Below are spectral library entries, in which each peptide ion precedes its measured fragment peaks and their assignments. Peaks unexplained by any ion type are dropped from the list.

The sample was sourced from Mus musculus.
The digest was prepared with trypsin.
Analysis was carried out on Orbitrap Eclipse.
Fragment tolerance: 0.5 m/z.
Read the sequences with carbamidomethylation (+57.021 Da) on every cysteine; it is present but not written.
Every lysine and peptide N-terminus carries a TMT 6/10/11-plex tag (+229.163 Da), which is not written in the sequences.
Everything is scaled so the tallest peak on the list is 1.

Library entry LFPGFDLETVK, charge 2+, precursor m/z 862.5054
m/z:315.28 | y:0.44 | label:a1
m/z:343.20 | y:1.00 | label:b1
m/z:376.30 | y:0.39 | label:y1
m/z:462.32 | y:0.22 | label:a2
m/z:475.32 | y:0.16 | label:y2
m/z:490.31 | y:0.77 | label:b2
m/z:491.48 | y:0.07 | label:b2 iso1
m/z:576.38 | y:0.29 | label:y3
m/z:618.06 | y:0.05 | label:y9^2
m/z:644.41 | y:0.06 | label:b4
m/z:687.40 | y:0.05 | label:y4-18
m/z:691.45 | y:0.05 | label:y10^2
m/z:705.41 | y:0.13 | label:y4
m/z:763.47 | y:0.06 | label:a5
m/z:818.50 | y:0.33 | label:y5
m/z:853.55 | y:0.04 | label:p-18^2
m/z:906.63 | y:0.30 | label:b6
m/z:933.58 | y:0.11 | label:y6
m/z:1019.62 | y:0.04 | label:b7
m/z:1080.62 | y:0.08 | label:y7
m/z:1137.65 | y:0.11 | label:y8
m/z:1148.77 | y:0.14 | label:b8
m/z:1216.74 | y:0.04 | label:y9-18
m/z:1234.70 | y:0.83 | label:y9
m/z:1235.67 | y:0.08 | label:y9 iso1
m/z:1249.61 | y:0.08 | label:b9
m/z:1348.65 | y:0.05 | label:b10
m/z:1381.75 | y:0.24 | label:y10
How sure: 99%

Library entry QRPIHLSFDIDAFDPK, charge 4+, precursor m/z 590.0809
m/z:237.25 | y:0.28 | label:y2^2
m/z:294.65 | y:0.03 | label:y3^2
m/z:376.23 | y:0.21 | label:y1
m/z:377.21 | y:0.05 | label:y1 iso1
m/z:431.26 | y:0.10 | label:b5^2
m/z:442.20 | y:0.22 | label:b9^3
m/z:473.40 | y:0.81 | label:y2
m/z:474.44 | y:0.15 | label:y2 iso1
m/z:487.94 | y:0.09 | label:b6^2
m/z:518.10 | y:0.08 | label:b11^3 or y7^2
m/z:531.33 | y:0.06 | label:b7^2
m/z:605.20 | y:0.08 | label:b8^2
m/z:662.76 | y:1.00 | label:b9^2
m/z:719.16 | y:0.06 | label:b10^2
m/z:776.37 | y:0.38 | label:b11^2
m/z:812.12 | y:0.14 | label:b12^2
m/z:943.26 | y:0.04 | label:b14^2
How sure: 99%

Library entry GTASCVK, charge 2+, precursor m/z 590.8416
m/z:259.20 | y:0.14 | label:a1
m/z:287.23 | y:0.35 | label:b1
m/z:360.30 | y:0.25 | label:a2
m/z:376.33 | y:1.00 | label:y1
m/z:388.31 | y:0.46 | label:b2
m/z:431.32 | y:0.23 | label:a3
m/z:459.31 | y:0.41 | label:b3
m/z:475.38 | y:0.36 | label:y2
m/z:476.30 | y:0.08 | label:y2 iso1
m/z:518.41 | y:0.11 | label:a4
m/z:546.30 | y:0.37 | label:b4
m/z:581.95 | y:0.54 | label:p-18^2
m/z:635.50 | y:0.47 | label:y3
m/z:688.38 | y:0.10 | label:b5-18
m/z:706.37 | y:0.79 | label:b5
m/z:722.47 | y:0.56 | label:y4
m/z:793.58 | y:0.45 | label:y5
m/z:805.41 | y:0.53 | label:b6
m/z:894.57 | y:0.30 | label:y6
How sure: 99%

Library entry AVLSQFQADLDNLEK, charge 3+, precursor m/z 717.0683
m/z:301.26 | y:0.19 | label:b1
m/z:376.34 | y:0.54 | label:y1
m/z:377.23 | y:0.12 | label:y1 iso1
m/z:400.34 | y:0.37 | label:b2
m/z:438.30 | y:0.13 | label:b6^2
m/z:487.28 | y:0.12 | label:y2-18
m/z:505.39 | y:0.98 | label:y2
m/z:506.47 | y:0.26 | label:y2 iso1
m/z:513.40 | y:0.53 | label:b3
m/z:514.29 | y:0.12 | label:b3 iso1
m/z:537.95 | y:0.13 | label:b8^2
m/z:582.45 | y:0.23 | label:b4-18
m/z:600.43 | y:0.35 | label:b4
m/z:618.43 | y:0.32 | label:y3
m/z:700.42 | y:0.20 | label:b11-18^2 or a5
m/z:710.42 | y:0.21 | label:b5-18
m/z:728.40 | y:1.00 | label:b5
m/z:729.39 | y:0.50 | label:b5 iso1
m/z:732.42 | y:0.33 | label:y4
m/z:733.47 | y:0.11 | label:y4 iso1
m/z:830.41 | y:0.12 | label:y5-17
m/z:847.47 | y:0.43 | label:y5
m/z:848.45 | y:0.24 | label:y5 iso1
m/z:875.55 | y:0.36 | label:b6 or y13^2
m/z:960.56 | y:0.13 | label:y6
m/z:1003.51 | y:0.14 | label:b7
m/z:1004.49 | y:0.11 | label:b7 iso1
m/z:1075.57 | y:0.14 | label:y7
m/z:1146.62 | y:0.12 | label:y8
m/z:1189.67 | y:0.13 | label:b9
How sure: 99%